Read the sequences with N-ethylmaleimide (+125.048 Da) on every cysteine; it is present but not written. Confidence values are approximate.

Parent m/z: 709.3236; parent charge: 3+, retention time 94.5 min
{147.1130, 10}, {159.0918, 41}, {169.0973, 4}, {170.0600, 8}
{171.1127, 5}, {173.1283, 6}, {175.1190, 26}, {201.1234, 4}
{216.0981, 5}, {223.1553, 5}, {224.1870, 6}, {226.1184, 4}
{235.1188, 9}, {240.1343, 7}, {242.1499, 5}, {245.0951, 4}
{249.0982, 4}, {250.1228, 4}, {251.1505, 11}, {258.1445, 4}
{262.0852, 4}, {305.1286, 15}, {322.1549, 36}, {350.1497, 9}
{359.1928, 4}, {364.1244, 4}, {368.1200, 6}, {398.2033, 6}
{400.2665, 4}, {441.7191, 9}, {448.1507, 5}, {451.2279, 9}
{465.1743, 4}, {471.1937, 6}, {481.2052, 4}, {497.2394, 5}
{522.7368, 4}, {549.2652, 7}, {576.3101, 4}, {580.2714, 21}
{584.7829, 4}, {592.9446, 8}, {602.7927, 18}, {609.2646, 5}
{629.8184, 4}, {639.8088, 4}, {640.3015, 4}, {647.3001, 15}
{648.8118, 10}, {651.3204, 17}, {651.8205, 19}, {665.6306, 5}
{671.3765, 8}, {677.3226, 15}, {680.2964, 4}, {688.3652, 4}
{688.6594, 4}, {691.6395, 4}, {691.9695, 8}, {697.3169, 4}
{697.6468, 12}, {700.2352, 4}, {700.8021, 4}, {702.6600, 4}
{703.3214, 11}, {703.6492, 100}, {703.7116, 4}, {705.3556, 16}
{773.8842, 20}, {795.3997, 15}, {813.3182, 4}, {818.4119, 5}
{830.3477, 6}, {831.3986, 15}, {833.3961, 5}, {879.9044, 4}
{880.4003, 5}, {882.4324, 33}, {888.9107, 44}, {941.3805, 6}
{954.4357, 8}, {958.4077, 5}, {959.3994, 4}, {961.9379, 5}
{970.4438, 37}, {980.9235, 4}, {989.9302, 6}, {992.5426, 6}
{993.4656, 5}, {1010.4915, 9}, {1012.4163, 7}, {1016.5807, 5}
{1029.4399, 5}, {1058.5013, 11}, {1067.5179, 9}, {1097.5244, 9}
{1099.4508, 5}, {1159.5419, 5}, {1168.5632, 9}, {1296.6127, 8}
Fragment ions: 159.0918 imm W, 175.1190 y1, 216.0981 SQ internal, 223.1553 HL-CO internal, 226.1184 y3²⁺, 240.1343 KE-H2O internal, 242.1499 LQ internal, 251.1505 HL internal, 258.1445 KE internal, 322.1549 a2, 350.1497 b2, 368.1200 DDH internal, 398.2033 y6²⁺, 441.7191 y7²⁺, 451.2279 y3, 465.1743 b3, 471.1937 b7-NH3²⁺, 481.2052 DDHL internal, 497.2394 y8-NH3²⁺, 549.2652 y9²⁺, 580.2714 y4, 584.7829 y10²⁺, 592.9446 y15³⁺, 639.8088 y11-H2O²⁺, 640.3015 y11-NH3²⁺, 647.3001 y16³⁺, 648.8118 y11²⁺, 700.8021 b12-H2O²⁺, 703.3214 precursor-H2O³⁺, 703.6492 precursor-NH3³⁺, 705.3556 y12²⁺, 773.8842 y13²⁺, 795.3997 y6, 830.3477 b6, 831.3986 y14²⁺, 879.9044 y15-H2O²⁺, 880.4003 y15-NH3²⁺, 882.4324 y7, 888.9107 y15²⁺, 941.3805 b7-NH3, 958.4077 b7, 961.9379 y16-NH3²⁺, 970.4438 y16²⁺, 993.4656 y8-NH3, 1010.4915 y8, 1012.4163 b8-NH3, 1029.4399 b8, 1097.5244 y9, 1099.4508 b9-NH3, 1168.5632 y10, 1296.6127 y11
Call: WYDDHLQASQSSKEFER (confidence 99%)
Modified residues: none
Calculated monoisotopic mass: 2124.9501 Da
Precursor mass error: -0.5 ppm
Explained intensity: 67%
Bonds covered: 14 of 16
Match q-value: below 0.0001

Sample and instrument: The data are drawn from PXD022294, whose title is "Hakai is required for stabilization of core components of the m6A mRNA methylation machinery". Material from Drosophila melanogaster was analysed. Conditions of this sample: strain: S2R+; material: cells; genotype: control knockdown (lacZ dsRNA). The enzyme used for digestion was trypsin. The mass spectrometer used was Q Exactive Plus, with HCD as the fragmentation method.